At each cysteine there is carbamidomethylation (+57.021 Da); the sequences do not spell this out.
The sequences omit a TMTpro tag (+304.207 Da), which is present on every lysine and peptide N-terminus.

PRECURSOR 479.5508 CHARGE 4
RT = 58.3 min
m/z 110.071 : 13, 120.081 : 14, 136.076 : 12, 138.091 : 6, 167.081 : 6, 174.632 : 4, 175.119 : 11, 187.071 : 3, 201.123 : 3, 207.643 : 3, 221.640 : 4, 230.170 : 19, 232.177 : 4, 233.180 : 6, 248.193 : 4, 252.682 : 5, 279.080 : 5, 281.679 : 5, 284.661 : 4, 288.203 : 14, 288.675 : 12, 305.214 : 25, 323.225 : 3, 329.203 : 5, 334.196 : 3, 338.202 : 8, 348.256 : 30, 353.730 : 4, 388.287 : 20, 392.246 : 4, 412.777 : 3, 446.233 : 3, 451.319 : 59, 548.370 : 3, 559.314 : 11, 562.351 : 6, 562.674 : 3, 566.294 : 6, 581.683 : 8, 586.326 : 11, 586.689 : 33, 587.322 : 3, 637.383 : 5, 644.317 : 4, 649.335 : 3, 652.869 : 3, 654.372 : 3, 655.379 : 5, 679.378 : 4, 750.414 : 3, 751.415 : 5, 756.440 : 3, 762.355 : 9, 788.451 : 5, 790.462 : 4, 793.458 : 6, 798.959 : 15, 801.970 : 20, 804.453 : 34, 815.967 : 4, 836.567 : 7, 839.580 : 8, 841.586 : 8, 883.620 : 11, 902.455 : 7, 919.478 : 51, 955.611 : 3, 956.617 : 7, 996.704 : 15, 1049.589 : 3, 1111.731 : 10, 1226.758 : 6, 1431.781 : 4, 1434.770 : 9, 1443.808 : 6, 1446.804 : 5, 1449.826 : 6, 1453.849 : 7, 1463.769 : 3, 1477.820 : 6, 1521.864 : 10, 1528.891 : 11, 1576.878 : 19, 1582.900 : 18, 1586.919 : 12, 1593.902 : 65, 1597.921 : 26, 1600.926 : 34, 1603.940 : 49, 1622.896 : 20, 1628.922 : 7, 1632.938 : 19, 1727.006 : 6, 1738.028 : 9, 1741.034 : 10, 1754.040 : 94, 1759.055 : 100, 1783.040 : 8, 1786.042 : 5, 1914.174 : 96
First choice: RDLDDLKK (prob. 0.99)
Molecular formula: C66[13C]21H150N16[15N]6O24; Calculated mass: 1914.1720 Da; Intensity explained: 18%; Bond coverage: 6 of 7; Protein: Sodium/potassium-transporting ATPase subunit alpha-3 (Atp1a3, P06687); Location: 20-27; Precursor neutral mass: 1914.174 Da
Identified fragments: b(2)++ = 288.68 | tag ion = 305.21 | y(1) = 451.32 | b(2)-NH3 = 559.31 | b(4) = 804.45 | y(2) = 883.62 | b(5)-NH3 = 902.46 | b(5) = 919.48 | y(3) = 996.70 | y(4) = 1111.73 | y(5) = 1226.76

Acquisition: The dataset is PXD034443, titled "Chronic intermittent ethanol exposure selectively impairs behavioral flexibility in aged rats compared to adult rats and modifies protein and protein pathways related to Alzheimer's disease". Origin (species): Rattus norvegicus. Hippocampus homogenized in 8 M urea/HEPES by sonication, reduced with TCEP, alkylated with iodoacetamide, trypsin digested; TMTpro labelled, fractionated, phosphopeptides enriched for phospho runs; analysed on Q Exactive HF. Sample conditions: material: hippocampus; time: aged (70 weeks old at start); extract: phosphopeptide enrichment; tmt mix: ethanol gavage and water gavage rats; fraction: 4. The digest was prepared with trypsin. Which instrument? Q Exactive HF.